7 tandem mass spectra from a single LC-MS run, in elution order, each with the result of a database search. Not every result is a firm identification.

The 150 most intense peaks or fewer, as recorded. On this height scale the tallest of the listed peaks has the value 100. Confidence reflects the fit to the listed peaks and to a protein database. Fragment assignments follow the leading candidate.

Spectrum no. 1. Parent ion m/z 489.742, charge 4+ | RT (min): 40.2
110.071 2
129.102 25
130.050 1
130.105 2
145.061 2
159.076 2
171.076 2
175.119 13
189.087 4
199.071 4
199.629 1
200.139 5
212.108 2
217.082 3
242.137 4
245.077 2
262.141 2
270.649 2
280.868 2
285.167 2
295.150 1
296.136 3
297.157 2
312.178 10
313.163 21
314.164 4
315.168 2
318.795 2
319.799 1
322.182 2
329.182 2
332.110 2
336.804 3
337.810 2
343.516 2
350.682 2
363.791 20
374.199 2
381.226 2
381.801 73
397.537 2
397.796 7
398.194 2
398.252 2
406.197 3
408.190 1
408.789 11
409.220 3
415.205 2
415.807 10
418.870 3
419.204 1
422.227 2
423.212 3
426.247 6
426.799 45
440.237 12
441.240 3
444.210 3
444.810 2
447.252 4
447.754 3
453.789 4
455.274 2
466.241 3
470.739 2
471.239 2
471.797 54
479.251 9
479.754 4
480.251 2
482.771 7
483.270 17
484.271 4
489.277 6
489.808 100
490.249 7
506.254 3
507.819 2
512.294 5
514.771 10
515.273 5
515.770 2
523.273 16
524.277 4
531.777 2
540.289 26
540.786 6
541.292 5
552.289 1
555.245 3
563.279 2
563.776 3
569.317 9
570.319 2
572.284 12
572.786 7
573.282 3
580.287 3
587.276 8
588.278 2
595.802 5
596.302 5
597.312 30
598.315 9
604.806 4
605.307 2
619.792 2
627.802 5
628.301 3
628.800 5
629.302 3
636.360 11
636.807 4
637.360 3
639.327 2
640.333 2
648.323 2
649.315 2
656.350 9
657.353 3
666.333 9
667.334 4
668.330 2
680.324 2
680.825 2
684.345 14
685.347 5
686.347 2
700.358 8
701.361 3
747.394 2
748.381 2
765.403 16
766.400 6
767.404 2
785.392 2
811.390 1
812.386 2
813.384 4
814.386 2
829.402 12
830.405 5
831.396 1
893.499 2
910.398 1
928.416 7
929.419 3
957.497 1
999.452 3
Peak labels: y1 +R = 175.12, y2 +H = 312.18, y3 +Q = 440.24, y4 +M[+15.9949] = 587.28, y5 +I = 700.36, y5++ = 350.68, y6 +E = 829.40, y6++ = 415.21, y7 +K = 957.50, y7++ = 479.25, y8++ +A = 514.77, y8+++ = 343.52, y9++ +D = 572.28, y10++ +E = 636.81, y11++ +S = 680.32, b2 +[+27.9949]-QR = 313.16, b3 +L = 426.25, b4 +G = 483.27, b4++ = 242.14, b5 +G = 540.29, b5++ = 270.65, b6 +G = 597.31, b7 +S = 684.35, b8 +E = 813.38, b9 +D = 928.42, b10 +A = 999.45, b12++ +KE = 628.80, y3-H2O = 422.23, y3-NH3 = 423.21, y3-NH3++ = 212.11, y4-CH4SO = 523.27, y5-CH4SO = 636.36, y6-CH4SO = 765.40, y6-H2O = 811.39, y6-H2O++ = 406.20, y7-CH4SO = 893.50, y7-CH4SO++ = 447.25, y7-NH3++ = 470.74, y8-CH4SO++ = 482.77, y8-NH3++ = 506.25, y9-H2O++ = 563.28, y9-NH3++ = 563.78, y10-CH4SO++ = 604.81, y10-H2O++ = 627.80, y11-CH4SO++ = 648.32, b2-H2O = 295.15, b2-NH3 = 296.14, b3-NH3 = 409.22, b4-NH3 = 466.24, b6-NH3 = 580.29, b7-H2O = 666.33, b8-H2O++ = 398.19, b9-H2O = 910.40, b12-H2O++ = 619.79, a2 = 285.17, a3 = 398.25, a4 = 455.27, a5 = 512.29, a6 = 569.32, a7 = 656.35, a8 = 785.39, int(GS) = 145.06, int(SE-CO) = 189.09, int(SE-H2O) = 199.07, int(AK) = 200.14, int(SE) = 217.08, int(ED) = 245.08, int(DAK) = 315.17, int(AKE) = 329.18, int(SED) = 332.11, int(EDAK) = 444.21, immonium H = 110.07, b2 13C = 314.16, y3 13C = 441.24, y7-CH4SO++ 13C = 447.75, y7-NH3++ 13C = 471.24, y7++ 13C = 479.75, y7++ 13C2 = 480.25, b4 13C = 484.27, y8++ 13C = 515.27, y8++ 13C2 = 515.77, y4-CH4SO 13C = 524.28, b5 13C = 541.29, a6 13C = 570.32, y9++ 13C = 572.79, y4 13C = 588.28, b6 13C = 598.32, y10-CH4SO++ 13C = 605.31, y10-H2O++ 13C = 628.30, b12++ 13C = 629.30, y5-CH4SO 13C = 637.36, a7 13C = 657.35, b7-H2O 13C = 667.33, y11++ 13C = 680.83, b7 13C = 685.35, b7 13C2 = 686.35, y5 13C = 701.36, y6-CH4SO 13C = 766.40, y6-CH4SO 13C2 = 767.40, b8 13C = 814.39, y6 13C = 830.41, b9 13C = 929.42
Candidate peptides:
- [+27.9949]-QRLGGGSEDAKEIM[+15.9949]QHR (prob. 90%)
Share of listed intensity explained: 54%; Protein's organism: Homo sapiens; Order not fixed by the main ion series: Q1-R2

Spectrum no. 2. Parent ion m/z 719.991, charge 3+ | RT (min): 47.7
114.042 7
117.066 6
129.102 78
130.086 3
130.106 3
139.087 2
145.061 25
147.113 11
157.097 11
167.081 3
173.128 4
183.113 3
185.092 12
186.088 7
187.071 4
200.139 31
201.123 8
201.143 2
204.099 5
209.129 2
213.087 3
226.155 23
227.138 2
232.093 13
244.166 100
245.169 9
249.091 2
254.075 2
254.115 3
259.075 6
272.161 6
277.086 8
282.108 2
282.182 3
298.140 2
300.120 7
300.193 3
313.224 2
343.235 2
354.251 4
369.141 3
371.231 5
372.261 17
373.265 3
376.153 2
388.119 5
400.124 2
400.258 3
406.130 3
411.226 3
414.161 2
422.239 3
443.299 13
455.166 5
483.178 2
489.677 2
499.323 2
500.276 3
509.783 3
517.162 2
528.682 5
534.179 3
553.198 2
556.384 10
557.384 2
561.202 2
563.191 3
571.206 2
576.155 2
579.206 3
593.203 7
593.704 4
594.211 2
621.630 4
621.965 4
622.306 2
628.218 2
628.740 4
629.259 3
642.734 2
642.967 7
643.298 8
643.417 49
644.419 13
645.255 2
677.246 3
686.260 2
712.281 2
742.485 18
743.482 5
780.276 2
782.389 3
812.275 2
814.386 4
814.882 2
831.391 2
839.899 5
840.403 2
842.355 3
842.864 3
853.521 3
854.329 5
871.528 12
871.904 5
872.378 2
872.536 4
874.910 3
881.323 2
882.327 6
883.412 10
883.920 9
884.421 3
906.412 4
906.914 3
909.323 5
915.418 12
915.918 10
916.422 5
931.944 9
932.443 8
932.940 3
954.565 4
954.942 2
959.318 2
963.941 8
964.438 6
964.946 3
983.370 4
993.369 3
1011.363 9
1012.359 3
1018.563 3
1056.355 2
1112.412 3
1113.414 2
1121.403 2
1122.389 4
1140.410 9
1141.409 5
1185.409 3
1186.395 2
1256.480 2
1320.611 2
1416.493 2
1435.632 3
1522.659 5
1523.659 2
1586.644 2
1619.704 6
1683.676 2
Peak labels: y1 +K = 147.11, y2 +P = 244.17, y3 +K = 372.26, y4 +A = 443.30, y5 +L = 556.38, y6 +S = 643.42, y7 +V = 742.49, y8 +E = 871.53, y9 +M[+15.9949] = 1018.56, y9++ = 509.78, y16++ = 871.90, y17++ +S = 915.42, y18++ +P = 963.94, y18+++ = 642.97, b2 +SG = 145.06, b3 +S = 232.09, b10 = 882.33, b11 +E = 1011.36, b12 +E = 1140.41, b14 +M[+15.9949]E = 1416.49, y1-H2O = 129.10, y1-NH3 = 130.09, y2-H2O = 226.16, y2-NH3 = 227.14, y3-H2O = 354.25, y8-H2O = 853.52, y9-CH4SO = 954.57, y16-CH4SO++ = 839.90, y17-CH4SO++ = 883.41, y17-H2O++ = 906.41, y18-CH4SO++ = 931.94, y18-H2O++ = 954.94, b11-H2O = 993.37, b12-H2O = 1122.39, a2 = 117.07, a3 = 204.10, a10 = 854.33, a11 = 983.37, a12 = 1112.41, int(SP-CO) = 157.10, int(SP-H2O) = 167.08, int(SL-CO) = 173.13, int(SL-H2O) = 183.11, int(SP) = 185.09, int(AK) = 200.14, int(SL) = 201.12, int(EM[+15.9949]-CO) = 249.09, int(EM[+15.9949]-H2O) = 259.08, int(SLA) = 272.16, int(EM[+15.9949]) = 277.09, int(VSL-H2O) = 282.18, int(VSL) = 300.19, int(LAK) = 313.22, int(VSLA) = 371.23, int(M[+15.9949]EV) = 376.15, int(EEM[+15.9949]-H2O) = 388.12, int(SLAK) = 400.26, int(EEM[+15.9949]) = 406.13, y1-H2O 13C = 130.11, int(AK) 13C = 201.14, y2 13C = 245.17, y3 13C = 373.27, y5 13C = 557.38, y18+++ 13C = 643.30, y6 13C = 644.42, y7 13C = 743.48, y16-CH4SO++ 13C = 840.40, y8 13C = 872.54, y17-CH4SO++ 13C = 883.92, y17-CH4SO++ 13C2 = 884.42, y17-H2O++ 13C = 906.91, y17++ 13C = 915.92, y17++ 13C2 = 916.42, y18-CH4SO++ 13C = 932.44, y18-CH4SO++ 13C2 = 932.94, y18++ 13C = 964.44, y18++ 13C2 = 964.95, b11 13C = 1012.36, a12 13C = 1113.41, b12 13C = 1141.41
Candidate peptides:
- SGSPSDNSGAEEM[+15.9949]EVSLAKPK with a sodium ion in place of a proton (+21.982 Da); the site is not settled (prob. 90%)
Protein's organism: Homo sapiens

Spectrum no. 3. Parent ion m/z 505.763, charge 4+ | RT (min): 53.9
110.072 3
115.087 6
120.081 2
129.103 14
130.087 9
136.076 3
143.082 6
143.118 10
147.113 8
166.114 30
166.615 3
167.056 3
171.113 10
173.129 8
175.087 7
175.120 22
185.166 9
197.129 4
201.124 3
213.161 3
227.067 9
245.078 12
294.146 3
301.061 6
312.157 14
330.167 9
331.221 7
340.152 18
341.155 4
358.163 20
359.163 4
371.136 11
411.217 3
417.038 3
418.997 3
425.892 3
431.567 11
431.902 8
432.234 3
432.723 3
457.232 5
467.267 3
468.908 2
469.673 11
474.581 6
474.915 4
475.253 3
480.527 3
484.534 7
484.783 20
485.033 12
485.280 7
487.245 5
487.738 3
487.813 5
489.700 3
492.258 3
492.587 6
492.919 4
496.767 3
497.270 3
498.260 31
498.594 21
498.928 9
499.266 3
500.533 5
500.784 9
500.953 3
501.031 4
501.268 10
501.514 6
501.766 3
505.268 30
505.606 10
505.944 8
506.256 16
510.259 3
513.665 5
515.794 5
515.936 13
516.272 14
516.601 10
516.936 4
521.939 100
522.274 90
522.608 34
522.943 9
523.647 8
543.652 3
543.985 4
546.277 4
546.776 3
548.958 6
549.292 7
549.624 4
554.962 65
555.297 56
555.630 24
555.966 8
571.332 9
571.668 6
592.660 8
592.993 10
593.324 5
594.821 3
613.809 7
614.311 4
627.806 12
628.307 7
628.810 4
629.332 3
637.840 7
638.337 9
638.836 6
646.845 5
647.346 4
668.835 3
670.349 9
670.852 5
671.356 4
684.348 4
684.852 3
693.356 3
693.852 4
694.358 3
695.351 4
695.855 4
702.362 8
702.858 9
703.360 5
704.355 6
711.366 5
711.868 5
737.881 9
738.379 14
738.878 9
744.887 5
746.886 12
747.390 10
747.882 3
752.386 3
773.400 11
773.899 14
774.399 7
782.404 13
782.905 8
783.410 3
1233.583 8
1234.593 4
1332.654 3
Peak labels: y1 +R = 175.12, y2 +R = 331.22, y2++ = 166.11, y7++ = 432.72, y8++ +K = 496.77, y11++ +SGR = 646.85, y11+++ = 431.57, y12++ +E = 711.37, y12+++ = 474.58, y13++ +A = 746.89, y13+++ = 498.26, y14++ +A = 782.40, y14+++ = 521.94, y15+++ +V = 554.96, y16+++ +L = 592.66, b2 +[+27.9949]-ES = 245.08, b3 +L = 358.16, b4 +V = 457.23, y5-NH3++ = 294.15, y10-NH3++ = 594.82, y11-H2O++ = 637.84, y11-NH3++ = 638.34, y12-H2O++ = 702.36, y12-NH3++ = 702.86, y13-H2O++ = 737.88, y13-NH3++ = 738.38, y14-H2O++ = 773.40, y14-NH3++ = 773.90, b2-H2O = 227.07, b3-H2O = 340.15, b5-H2O = 510.26, a3 = 330.17, int(AA-CO) = 115.09, int(AA) = 143.08, int(VA-CO) = 143.12, int(VA) = 171.11, int(SL-CO) = 173.13, int(LV-CO) = 185.17, int(SL) = 201.12, int(LV) = 213.16, immonium Y = 136.08, y2++ 13C = 166.62, b3-H2O 13C = 341.16, b3 13C = 359.16, y11+++ 13C = 431.90, y11+++ 13C2 = 432.23, y12+++ 13C = 474.92, y12+++ 13C2 = 475.25, y8++ 13C = 497.27, y13+++ 13C = 498.59, y13+++ 13C2 = 498.93, y13+++ 13C3 = 499.27, y14+++ 13C = 522.27, y14+++ 13C2 = 522.61, y14+++ 13C3 = 522.94, y15+++ 13C = 555.30, y15+++ 13C2 = 555.63, y15+++ 13C3 = 555.97, y16+++ 13C = 592.99, y16+++ 13C2 = 593.32, y11-NH3++ 13C = 638.84, y11++ 13C = 647.35, y12-NH3++ 13C = 703.36, y12++ 13C = 711.87, y13-NH3++ 13C = 738.88, y13++ 13C = 747.39, y14-NH3++ 13C = 774.40, y14++ 13C = 782.91, y14++ 13C2 = 783.41
Candidate peptides:
- [+27.9949]-ESLVAAESGRKPYTGDRR (prob. 80%)
- ES[+27.9949]LVAAESGRKPYTGDRR (prob. 5%)
Protein's organism: Homo sapiens

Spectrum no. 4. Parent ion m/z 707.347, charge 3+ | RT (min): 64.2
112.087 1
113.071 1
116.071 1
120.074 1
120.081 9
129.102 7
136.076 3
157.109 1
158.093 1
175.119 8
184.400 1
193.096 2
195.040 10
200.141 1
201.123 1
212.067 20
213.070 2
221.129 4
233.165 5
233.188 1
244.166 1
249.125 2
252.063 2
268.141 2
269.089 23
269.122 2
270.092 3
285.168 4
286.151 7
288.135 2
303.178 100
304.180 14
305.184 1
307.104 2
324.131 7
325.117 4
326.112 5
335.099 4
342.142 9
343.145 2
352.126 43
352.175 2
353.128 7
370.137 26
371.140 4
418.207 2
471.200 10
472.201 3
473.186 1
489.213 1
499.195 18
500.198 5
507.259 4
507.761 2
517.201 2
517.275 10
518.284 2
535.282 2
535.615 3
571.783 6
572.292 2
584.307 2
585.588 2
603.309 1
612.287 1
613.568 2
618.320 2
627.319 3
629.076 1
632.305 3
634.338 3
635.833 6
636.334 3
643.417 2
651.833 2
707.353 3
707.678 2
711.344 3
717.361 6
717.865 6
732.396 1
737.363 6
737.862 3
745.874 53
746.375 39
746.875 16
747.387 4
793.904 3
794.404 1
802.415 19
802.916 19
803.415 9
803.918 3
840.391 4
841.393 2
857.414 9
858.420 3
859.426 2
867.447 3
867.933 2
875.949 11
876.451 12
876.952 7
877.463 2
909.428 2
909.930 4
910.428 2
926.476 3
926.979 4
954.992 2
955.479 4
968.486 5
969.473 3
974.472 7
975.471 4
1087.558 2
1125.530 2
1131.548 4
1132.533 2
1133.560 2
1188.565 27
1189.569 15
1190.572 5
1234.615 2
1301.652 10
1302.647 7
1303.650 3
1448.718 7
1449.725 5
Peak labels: y1 +R = 175.12, y2 +Q = 303.18, y3 +D = 418.21, y4 +V = 517.28, y5 +D = 632.31, y7 +PQ = 857.41, y8++ +R = 507.26, y9++ +E = 571.78, y10++ +K = 635.83, y11++ +Y = 717.36, y12++ +G = 745.87, y13++ +I = 802.42, y14++ +F = 875.95, y15++ +T = 926.48, y16++ +G = 954.99, b2 +ND[-18.0106] = 212.07, b3 +G = 269.09, b4 +T = 370.14, b5 +F = 517.20, b16++ = 909.43, y1-H2O = 157.11, y1-NH3 = 158.09, y2-H2O = 285.17, y2-NH3 = 286.15, y7-NH3 = 840.39, y9-NH3 = 1125.53, y10-NH3++ = 627.32, y12-NH3++ = 737.36, y13-NH3++ = 793.90, b2-NH3 = 195.04, b3-NH3 = 252.06, b4-H2O = 352.13, b5-H2O = 499.20, a4 = 342.14, a5 = 489.21, int(TF-CO) = 221.13, int(TF) = 249.13, immonium R-NH3 = 112.09, immonium F = 120.08, immonium Y = 136.08, b2 13C = 213.07, b3 13C = 270.09, y2 13C = 304.18, y2 13C2 = 305.18, a4 13C = 343.15, b4-H2O 13C = 353.13, b4 13C = 371.14, b5-H2O 13C = 500.20, y8++ 13C = 507.76, y4 13C = 518.28, y10++ 13C = 636.33, y11++ 13C = 717.87, y12-NH3++ 13C = 737.86, y12++ 13C = 746.38, y12++ 13C2 = 746.88, y13-NH3++ 13C = 794.40, y13++ 13C = 802.92, y13++ 13C2 = 803.42, y13++ 13C3 = 803.92, y7-NH3 13C = 841.39, y7 13C = 858.42, y7 13C2 = 859.43, y14++ 13C = 876.45, y14++ 13C2 = 876.95, b16++ 13C = 909.93, b16++ 13C2 = 910.43, y15++ 13C = 926.98
Candidate peptides:
- ND[-18.0106]GTFIGYKERPQDVDQR (prob. 90%)
Share of listed intensity explained: 73%; Protein's organism: Homo sapiens; Order not fixed by the main ion series: N1-D2, P12-Q13

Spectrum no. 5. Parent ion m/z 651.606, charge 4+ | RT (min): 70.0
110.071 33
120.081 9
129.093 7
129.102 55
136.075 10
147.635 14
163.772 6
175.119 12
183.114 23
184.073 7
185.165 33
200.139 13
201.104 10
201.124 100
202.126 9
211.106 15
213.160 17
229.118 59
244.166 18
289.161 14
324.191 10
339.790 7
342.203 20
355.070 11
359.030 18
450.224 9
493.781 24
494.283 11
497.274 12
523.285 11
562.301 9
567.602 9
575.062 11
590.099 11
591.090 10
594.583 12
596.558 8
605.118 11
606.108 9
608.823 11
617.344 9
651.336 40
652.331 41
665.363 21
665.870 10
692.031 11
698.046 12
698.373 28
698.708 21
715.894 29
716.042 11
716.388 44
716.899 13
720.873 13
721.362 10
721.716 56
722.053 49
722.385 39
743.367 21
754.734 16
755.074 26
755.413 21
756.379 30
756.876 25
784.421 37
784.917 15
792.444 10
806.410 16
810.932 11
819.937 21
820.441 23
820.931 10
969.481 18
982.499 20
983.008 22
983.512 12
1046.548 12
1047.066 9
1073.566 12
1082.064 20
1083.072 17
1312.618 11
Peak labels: y1 +R = 175.12, y5 = 617.34, y8++ +NRV = 493.78, y10++ +TE = 608.82, y11++ +L = 665.36, y12++ +T = 715.89, y13++ +H = 784.42, y13+++ = 523.29, y14++ +A = 819.94, y17++ +D[-18.0106]EV = 982.50, y18++ +K = 1046.55, y18+++ = 698.05, y19++ +A = 1082.06, y19+++ = 721.72, y20+++ +V = 754.73, y21+++ +I = 792.44, b2 +EV = 229.12, b3 +I = 342.20, y14-H2O++ = 810.93, y19-NH3++ = 1073.57, b2-H2O = 211.11, b3-H2O = 324.19, a2 = 201.12, int(VI-CO) = 185.17, int(AK) = 200.14, int(VI) = 213.16, immonium H = 110.07, a2 13C = 202.13, y8++ 13C = 494.28, y11++ 13C = 665.87, y19+++ 13C = 722.05, y19+++ 13C2 = 722.39, y20+++ 13C = 755.07, y20+++ 13C2 = 755.41, y13++ 13C = 784.92, y14++ 13C = 820.44, y17++ 13C = 983.01, y17++ 13C2 = 983.51
Candidate peptides:
- EVIVAKD[-18.0106]EVAHTLTENRVLQNSR (prob. 80%)
- EVIVAKDE[-18.0106]VAHTLTENRVLQNSR (prob. 5%)
Protein's organism: Homo sapiens

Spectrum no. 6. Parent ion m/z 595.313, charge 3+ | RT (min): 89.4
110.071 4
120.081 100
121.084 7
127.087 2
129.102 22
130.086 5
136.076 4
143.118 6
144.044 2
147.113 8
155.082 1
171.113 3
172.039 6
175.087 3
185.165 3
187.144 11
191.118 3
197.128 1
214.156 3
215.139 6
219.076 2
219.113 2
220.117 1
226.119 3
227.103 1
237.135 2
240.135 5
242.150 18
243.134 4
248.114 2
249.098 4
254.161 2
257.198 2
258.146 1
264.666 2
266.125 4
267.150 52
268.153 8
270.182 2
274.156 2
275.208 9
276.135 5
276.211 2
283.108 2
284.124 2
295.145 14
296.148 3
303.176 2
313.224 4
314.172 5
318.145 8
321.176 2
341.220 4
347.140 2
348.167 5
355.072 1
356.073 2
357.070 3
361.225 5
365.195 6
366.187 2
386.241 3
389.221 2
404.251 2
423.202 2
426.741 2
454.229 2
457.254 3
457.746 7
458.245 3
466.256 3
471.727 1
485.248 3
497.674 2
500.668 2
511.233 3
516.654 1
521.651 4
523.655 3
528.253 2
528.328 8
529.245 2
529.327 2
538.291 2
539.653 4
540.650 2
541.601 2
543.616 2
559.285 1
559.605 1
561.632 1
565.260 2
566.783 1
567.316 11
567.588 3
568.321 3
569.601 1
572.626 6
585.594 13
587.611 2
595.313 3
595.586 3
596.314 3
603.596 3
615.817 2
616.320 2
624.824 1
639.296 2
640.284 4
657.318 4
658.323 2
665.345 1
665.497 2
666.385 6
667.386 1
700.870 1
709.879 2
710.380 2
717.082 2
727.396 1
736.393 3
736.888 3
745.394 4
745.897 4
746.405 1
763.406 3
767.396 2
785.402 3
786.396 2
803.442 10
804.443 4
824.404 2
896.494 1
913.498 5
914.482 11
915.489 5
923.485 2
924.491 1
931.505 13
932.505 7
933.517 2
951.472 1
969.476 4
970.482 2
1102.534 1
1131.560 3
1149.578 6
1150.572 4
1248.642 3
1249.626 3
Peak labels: y1 +K = 147.11, y2 +K = 275.21, y3 +E = 404.25, y4 +Y = 567.32, y5 +V = 666.39, y6 +H = 803.44, y7 +Q = 931.51, y7++ = 466.26, y8 +W[+31.9898] = 1149.58, y9 +V = 1248.64, y9++ = 624.82, y11++ +GI = 709.88, y12++ +A = 745.39, b2 +FF = 295.15, b3 +A = 366.19, b4 +G = 423.20, y1-H2O = 129.10, y1-NH3 = 130.09, y2-H2O = 257.20, y3-H2O = 386.24, y7-H2O = 913.50, y7-NH3 = 914.48, y7-H2O++ = 457.25, y7-NH3++ = 457.75, y8-H2O = 1131.56, y8-NH3++ = 566.78, y9-H2O++ = 615.82, y11-H2O++ = 700.87, y12-H2O++ = 736.39, b3-H2O = 348.17, a2 = 267.15, precursor+++ = 595.31, int(GI-CO) = 143.12, int(GI) = 171.11, int(FA-CO) = 191.12, int(FA) = 219.11, int(HV) = 237.14, int(EK-H2O) = 240.14, int(AGI) = 242.15, int(EK) = 258.15, int(QH) = 266.13, int(GIV) = 270.18, int(FAG) = 276.14, int(VW[+31.9898]) = 318.15, int(AGIV) = 341.22, int(QHV) = 365.20, int(FAGI) = 389.22, int(HVYE) = 529.25, immonium H = 110.07, immonium F = 120.08, immonium Y = 136.08, immonium F 13C = 121.08, a2 13C = 268.15, y2 13C = 276.21, b2 13C = 296.15, y7-NH3++ 13C = 458.25, y4 13C = 568.32, y9-H2O++ 13C = 616.32, y5 13C = 667.39, y11++ 13C = 710.38, y12-H2O++ 13C = 736.89, y12++ 13C = 745.90, y12++ 13C2 = 746.41, y6 13C = 804.44, y7-NH3 13C = 915.49, y7 13C = 932.51, y8 13C = 1150.57
Candidate peptides:
- FFAGIVW[+31.9898]QHVYEKK (prob. 90%)
Share of listed intensity explained: 67%; Protein's organism: Homo sapiens; Order not fixed by the main ion series: none

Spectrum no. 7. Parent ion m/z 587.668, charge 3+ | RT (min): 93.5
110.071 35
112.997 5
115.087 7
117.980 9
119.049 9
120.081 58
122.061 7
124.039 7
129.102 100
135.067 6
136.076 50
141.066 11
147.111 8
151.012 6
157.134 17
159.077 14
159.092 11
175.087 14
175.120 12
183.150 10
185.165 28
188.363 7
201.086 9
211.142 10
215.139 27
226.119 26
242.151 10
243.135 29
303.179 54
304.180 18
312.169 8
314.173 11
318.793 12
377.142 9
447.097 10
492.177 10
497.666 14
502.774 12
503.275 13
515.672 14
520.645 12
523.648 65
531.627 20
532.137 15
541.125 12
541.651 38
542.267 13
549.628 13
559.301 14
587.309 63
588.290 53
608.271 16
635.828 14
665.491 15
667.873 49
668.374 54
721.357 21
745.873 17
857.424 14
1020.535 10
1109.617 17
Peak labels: y1 +K = 147.11, y9 = 1109.62, y11++ +PQ = 667.87, b2 +IE = 243.14, b3 +A = 314.17, y1-H2O = 129.10, a2 = 215.14, immonium Y = 136.08, y11++ 13C = 668.37
Candidate peptides:
- IEAIPQIDKYLK[+27.9949]SSK (prob. 15%)
- IEAIPQIDK[+27.9949]YLKSSK (prob. 15%)

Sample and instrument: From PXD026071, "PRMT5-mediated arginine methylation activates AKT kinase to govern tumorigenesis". The origin of the sample is Homo sapiens. The study asks whether arginine methylation directly regulates AKT kinase activity and identifies PRMT5-mediated symmetric dimethylation of AKT1 at R391. For mass spectrometry, HA-AKT1 was expressed in HEK293T cells, immunoprecipitated, gel-purified and digested to map the methylation site. Conditions of this sample: strain: HEK293T; material: cells; genotype: HA-AKT1 overexpression; time: 48 h post transfection; extract: HA immunoprecipitation, AKT1 gel band. Enzymatic digestion was performed using trypsin. Spectra were recorded on Orbitrap Fusion Lumos using HCD fragmentation.